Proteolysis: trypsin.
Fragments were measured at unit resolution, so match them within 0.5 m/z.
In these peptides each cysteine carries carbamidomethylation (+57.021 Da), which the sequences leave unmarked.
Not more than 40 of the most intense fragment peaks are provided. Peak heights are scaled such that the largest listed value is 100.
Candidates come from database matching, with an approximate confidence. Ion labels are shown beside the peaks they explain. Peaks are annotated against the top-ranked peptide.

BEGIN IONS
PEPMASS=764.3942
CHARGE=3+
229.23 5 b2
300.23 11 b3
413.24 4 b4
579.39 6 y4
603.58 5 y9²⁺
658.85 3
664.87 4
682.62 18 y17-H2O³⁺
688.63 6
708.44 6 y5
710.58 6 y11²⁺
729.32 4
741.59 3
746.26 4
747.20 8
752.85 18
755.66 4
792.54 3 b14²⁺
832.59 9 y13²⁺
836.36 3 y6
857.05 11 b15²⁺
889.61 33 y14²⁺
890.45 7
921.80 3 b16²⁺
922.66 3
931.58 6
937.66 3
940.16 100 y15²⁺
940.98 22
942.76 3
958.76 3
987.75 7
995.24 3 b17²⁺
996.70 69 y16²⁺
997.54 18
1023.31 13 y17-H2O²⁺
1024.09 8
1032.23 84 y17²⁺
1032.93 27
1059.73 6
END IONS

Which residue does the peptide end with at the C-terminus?
R, that is, arginine.

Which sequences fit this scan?
DLALTNMIDVLQKQEEFQR (99%)

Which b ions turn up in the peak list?
b2, b3, b4, b14, b15, b16 and b17.

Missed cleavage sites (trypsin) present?
The count is 1, after K13.

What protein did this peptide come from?
E3 ubiquitin-protein ligase LRSAM1 (A0A8W8LG22), residues 493 to 511; the same sequence is also encoded elsewhere (other genes: 4).